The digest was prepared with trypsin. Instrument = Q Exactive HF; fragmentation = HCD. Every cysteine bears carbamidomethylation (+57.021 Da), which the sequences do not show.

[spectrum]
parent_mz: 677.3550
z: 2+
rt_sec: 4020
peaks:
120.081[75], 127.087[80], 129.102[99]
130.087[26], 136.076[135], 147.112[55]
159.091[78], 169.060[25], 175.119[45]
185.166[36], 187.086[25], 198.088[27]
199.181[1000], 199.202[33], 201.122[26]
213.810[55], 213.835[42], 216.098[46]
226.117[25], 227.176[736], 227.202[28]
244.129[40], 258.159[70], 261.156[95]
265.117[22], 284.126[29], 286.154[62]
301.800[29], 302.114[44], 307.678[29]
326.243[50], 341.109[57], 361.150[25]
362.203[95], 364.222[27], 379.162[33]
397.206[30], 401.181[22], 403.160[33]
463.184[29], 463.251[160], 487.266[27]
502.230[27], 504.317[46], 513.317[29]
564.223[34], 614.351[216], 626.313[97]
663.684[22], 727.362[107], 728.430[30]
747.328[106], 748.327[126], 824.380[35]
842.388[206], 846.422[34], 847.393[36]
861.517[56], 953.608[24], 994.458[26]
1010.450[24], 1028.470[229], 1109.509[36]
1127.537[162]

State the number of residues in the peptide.
Its length is 11 residues.

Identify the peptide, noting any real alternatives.
LIVWDTYTTNK
How sure: 99%
Close rivals: none

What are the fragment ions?
m/z 147.112: y1 +K
m/z 261.156: y2 +N
m/z 362.203: y3 +T
m/z 463.251: y4 +T
m/z 626.313: y5 +Y
m/z 727.362: y6 +T
m/z 842.388: y7 +D
m/z 1028.470: y8 +W
m/z 1127.537: y9 +V
m/z 227.176: b2 +LI
m/z 326.243: b3 +V
m/z 129.102: y1-H2O
m/z 130.087: y1-NH3
m/z 244.129: y2-NH3
m/z 824.380: y7-H2O
m/z 1010.450: y8-H2O
m/z 199.181: a2
m/z 198.088: int. TN-H2O
m/z 216.098: int. TN
m/z 258.159: int. VW-CO
m/z 265.117: int. TY
m/z 286.154: int. VW
m/z 302.114: int. WD
m/z 401.181: int. VWD
m/z 403.160: int. WDT
m/z 502.230: int. VWDT
m/z 136.076: imm(Y)
m/z 159.091: imm(W)

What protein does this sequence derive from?
Guanine nucleotide-binding protein G(I)/G(S)/G(T) subunit beta-3 (Gnb3, Q61011, Mus musculus), residues 79 to 89 (shared; other genes: 1).

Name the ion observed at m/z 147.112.
The peak at m/z 147.112 belongs to y1, i.e. the last residue (K), charge 1+.